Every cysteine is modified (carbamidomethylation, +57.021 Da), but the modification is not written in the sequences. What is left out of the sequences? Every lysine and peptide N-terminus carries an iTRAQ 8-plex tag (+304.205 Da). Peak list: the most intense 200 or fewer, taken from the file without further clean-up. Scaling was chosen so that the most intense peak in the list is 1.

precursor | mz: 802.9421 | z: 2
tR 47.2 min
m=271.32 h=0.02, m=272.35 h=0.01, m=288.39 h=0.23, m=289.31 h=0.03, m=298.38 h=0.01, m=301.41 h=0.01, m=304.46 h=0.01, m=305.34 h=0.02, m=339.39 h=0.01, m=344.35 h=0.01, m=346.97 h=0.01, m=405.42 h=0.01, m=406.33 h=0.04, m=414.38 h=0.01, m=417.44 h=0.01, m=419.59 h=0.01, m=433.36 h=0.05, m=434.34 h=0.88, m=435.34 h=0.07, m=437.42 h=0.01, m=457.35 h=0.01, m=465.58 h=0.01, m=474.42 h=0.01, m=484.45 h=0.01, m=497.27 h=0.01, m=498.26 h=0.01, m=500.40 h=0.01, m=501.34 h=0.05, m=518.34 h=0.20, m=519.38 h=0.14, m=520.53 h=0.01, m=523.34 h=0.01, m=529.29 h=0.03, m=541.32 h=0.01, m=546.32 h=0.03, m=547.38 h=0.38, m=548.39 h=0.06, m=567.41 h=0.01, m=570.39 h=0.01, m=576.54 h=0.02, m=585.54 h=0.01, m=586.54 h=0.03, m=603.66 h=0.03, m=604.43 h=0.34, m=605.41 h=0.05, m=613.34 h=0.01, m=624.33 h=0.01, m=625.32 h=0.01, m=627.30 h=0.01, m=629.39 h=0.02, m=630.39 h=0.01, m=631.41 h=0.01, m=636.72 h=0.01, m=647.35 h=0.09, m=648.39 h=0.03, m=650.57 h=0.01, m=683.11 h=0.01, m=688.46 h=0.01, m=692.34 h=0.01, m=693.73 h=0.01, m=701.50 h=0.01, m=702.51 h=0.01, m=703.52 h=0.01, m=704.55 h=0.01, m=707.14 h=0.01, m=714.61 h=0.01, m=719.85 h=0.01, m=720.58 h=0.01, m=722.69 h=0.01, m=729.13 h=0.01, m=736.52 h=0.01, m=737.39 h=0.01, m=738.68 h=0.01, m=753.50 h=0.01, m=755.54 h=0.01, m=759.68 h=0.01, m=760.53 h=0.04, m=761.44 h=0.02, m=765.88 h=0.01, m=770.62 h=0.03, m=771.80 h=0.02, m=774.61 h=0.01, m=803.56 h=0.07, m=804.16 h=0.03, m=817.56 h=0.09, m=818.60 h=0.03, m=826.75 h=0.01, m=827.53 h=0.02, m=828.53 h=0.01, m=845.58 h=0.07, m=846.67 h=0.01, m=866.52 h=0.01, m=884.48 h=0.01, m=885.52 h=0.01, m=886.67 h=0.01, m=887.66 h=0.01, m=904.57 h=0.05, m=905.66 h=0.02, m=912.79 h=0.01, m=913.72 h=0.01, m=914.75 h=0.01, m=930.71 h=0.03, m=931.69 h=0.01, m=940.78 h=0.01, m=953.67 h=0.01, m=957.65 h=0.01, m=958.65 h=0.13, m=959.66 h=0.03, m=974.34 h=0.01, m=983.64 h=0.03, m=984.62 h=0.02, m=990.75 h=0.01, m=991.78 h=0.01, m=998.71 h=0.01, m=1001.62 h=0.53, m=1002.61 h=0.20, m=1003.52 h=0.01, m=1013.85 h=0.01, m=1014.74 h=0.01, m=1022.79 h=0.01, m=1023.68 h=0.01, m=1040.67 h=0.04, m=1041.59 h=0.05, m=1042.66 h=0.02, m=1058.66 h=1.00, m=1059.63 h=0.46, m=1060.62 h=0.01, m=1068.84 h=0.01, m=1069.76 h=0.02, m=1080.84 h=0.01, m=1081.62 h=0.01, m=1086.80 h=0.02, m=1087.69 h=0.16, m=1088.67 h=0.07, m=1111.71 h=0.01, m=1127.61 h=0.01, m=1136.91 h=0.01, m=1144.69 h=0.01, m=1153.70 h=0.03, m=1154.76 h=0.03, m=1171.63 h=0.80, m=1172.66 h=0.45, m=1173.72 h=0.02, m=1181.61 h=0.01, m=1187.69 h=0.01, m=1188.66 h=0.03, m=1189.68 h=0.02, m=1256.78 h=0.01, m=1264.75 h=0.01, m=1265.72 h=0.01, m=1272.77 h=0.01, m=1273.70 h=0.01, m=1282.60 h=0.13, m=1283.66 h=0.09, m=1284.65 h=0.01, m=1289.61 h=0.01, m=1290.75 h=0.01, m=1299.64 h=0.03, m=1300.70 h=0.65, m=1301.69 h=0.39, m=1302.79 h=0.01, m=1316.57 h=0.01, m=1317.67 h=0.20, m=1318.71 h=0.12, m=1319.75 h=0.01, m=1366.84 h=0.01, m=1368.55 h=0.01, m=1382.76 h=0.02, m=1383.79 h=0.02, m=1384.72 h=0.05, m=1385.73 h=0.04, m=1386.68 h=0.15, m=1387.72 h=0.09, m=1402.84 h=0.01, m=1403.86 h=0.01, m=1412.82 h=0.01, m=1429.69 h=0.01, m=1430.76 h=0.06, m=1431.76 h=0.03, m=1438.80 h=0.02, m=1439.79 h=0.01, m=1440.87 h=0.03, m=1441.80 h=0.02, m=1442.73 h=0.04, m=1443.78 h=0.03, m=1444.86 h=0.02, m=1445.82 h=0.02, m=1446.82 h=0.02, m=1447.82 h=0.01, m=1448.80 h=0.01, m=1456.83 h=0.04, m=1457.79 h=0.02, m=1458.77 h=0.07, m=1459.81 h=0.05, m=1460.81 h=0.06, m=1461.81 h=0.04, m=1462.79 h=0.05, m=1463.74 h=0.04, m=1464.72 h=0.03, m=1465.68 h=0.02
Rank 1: ELGPSGIETELR, 0.99
Modifications: only the fixed ones
Intensity explained: 65%
Bonds covered: 11 of 11
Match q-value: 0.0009
Ion assignments:
| m/z | ion |
|---|---|
| 271.32 | y_2-NH3+ |
| 288.39 | y_2+ |
| 406.33 | a_1+ |
| 434.34 | b_1+ |
| 435.34 | b_1+ M+1 |
| 518.34 | y_4+ |
| 547.38 | b_2+ |
| 548.39 | b_2+ M+1 |
| 604.43 | b_3+ |
| 605.41 | b_3+ M+1 |
| 647.35 | y_5+ |
| 648.39 | y_5+ M+1 |
| 770.62 | b_5-H2O+ |
| 771.80 | b_5-H2O+ M+1 |
| 817.56 | y_7+ |
| 818.60 | y_7+ M+1 |
| 827.53 | b_6-H2O+ |
| 828.53 | b_6-H2O+ M+1 |
| 845.58 | b_6+ |
| 846.67 | b_6+ M+1 |
| 904.57 | y_8+ |
| 905.66 | y_8+ M+1 |
| 958.65 | b_7+ |
| 959.66 | b_7+ M+1 |
| 983.64 | y_9-H2O+ |
| 984.62 | y_9-H2O+ M+1 |
| 1001.62 | y_9+ |
| 1002.61 | y_9+ M+1 |
| 1040.67 | y_10-H2O+ |
| 1041.59 | y_10-NH3+ |
| 1042.66 | y_10-NH3+ M+1 |
| 1058.66 | y_10+ |
| 1059.63 | y_10+ M+1 |
| 1087.69 | b_8+ |
| 1088.67 | b_8+ M+1 |
| 1153.70 | y_11-H2O+ |
| 1171.63 | y_11+ |
| 1172.66 | y_11+ M+1 |
| 1188.66 | b_9+ |
| 1189.68 | b_9+ M+1 |
| 1317.67 | b_10+ |
| 1318.71 | b_10+ M+1 |
| 1430.76 | b_11+ |
| 1431.76 | b_11+ M+1 |

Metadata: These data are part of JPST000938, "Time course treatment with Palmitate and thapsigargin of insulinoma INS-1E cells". The sample under study is from Rattus rattus. Sample details: material: INS-1E insulinoma cells; strain: INS-1E. Proteolysis was carried out with trypsin. Measured on LTQ Orbitrap Velos (CID). Fragment m/z values are accurate only to about 0.5.